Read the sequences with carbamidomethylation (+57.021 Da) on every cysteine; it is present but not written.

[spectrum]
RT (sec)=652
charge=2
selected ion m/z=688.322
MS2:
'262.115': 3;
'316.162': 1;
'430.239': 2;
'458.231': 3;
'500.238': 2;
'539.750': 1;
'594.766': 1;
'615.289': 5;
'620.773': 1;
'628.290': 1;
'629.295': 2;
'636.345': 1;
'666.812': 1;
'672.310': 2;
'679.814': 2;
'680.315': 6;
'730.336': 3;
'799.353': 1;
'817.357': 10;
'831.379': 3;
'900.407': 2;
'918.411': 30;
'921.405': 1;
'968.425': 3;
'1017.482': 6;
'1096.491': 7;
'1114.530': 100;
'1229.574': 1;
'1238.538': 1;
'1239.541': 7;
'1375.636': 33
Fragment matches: 500.24 [y_4], 629.30 [y_5], 730.34 [y_6], 817.36 [y_7], 918.41 [y_8], 1017.48 [y_9], 1114.53 [y_10], 262.12 [b_2], 458.23 [b_4], 799.35 [y_7-H2O], 900.41 [y_8-H2O], 430.24 [a_4], 679.81 [precursor-NH3 2+], 1375.64 [precursor]
Suggested sequence: FNPVTSTESEHK (prob. 0.99)
Elemental formula: C59H90N16O22
Calculated mass: 1374.6416 Da
Explained intensity: 82%
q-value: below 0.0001
From protein: Chaps-domain-containing protein (PDIGIT_LOCUS13425, A0A9W4XTN5)
Location: 164-175
Precursor neutral mass: 1374.629 Da

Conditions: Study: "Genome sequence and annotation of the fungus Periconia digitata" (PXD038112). The sample was obtained from Periconia digitata. The sample: strain: Y3 (CNCM I-4278); material: mycelium. The digest was prepared with trypsin. What were the spectra measured on? timsTOF Pro.